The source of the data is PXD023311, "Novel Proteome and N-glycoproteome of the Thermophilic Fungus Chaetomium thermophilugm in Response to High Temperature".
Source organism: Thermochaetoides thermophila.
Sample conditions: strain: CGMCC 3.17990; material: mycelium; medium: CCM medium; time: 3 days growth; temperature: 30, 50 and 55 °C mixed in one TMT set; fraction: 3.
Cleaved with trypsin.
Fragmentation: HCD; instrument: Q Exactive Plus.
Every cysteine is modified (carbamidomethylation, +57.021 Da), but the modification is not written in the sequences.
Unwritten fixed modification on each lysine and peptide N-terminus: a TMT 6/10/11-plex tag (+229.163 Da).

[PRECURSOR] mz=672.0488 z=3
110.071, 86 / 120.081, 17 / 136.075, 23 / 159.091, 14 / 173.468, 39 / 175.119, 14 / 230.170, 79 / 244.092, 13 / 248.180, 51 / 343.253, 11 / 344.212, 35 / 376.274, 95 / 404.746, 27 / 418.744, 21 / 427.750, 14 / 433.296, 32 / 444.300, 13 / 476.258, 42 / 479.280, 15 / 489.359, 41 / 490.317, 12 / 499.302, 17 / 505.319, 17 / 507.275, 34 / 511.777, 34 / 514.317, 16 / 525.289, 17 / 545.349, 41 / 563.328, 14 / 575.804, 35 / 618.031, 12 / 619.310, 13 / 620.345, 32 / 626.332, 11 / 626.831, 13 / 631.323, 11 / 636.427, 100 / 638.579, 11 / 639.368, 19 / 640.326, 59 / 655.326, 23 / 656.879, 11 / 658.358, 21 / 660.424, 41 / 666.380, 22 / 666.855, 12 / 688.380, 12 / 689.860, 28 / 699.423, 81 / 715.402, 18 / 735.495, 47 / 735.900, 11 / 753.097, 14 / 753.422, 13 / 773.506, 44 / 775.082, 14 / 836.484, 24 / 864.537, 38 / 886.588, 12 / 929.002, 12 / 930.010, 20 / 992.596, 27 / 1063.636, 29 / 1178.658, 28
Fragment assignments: {"y(1)+ +K": 376.274, "y(2)+ +L": 489.359, "y(3)+ +F": 636.427, "y(4)+ +V": 735.495, "y(5)+ +E": 864.537, "y(6)+ +Q": 992.596, "y(7)+ +A": 1063.636, "y(8)+ +N[+0.9840]": 1178.658, "y(9)++ +H": 658.358, "b(1)+ +I": 343.253, "b(2)+ +T": 444.300, "b(3)+ +T": 545.349, "b(5)+ +PG": 699.423, "b(6)+ +H": 836.484, "b(6)++": 418.744, "b(7)++ +N[+0.9840]": 476.258, "b(8)++ +A": 511.777, "b(9)++ +Q": 575.804, "b(10)++ +E": 640.326, "b(11)++ +V": 689.860, "b(10)-H2O++": 631.323, "parent-NH3+++": 666.380, "imm H": 110.071, "imm F": 120.081, "whole tag": 230.170}
Best match: ITTPGHN[+0.9840]AQEVFLK
Confidence: very high, 99%
Modified residues: deamidation on N7
Calculated mass: 2013.1301 Da
Mass error: -2.7 ppm
Protein match: Hsp90 chaperone protein kinase-targeting subunit (CTHT_0026190, G0S6B8)
Location: 330-343
Protein's organism: Chaetomium thermophilum
Measured neutral mass: 2013.125 Da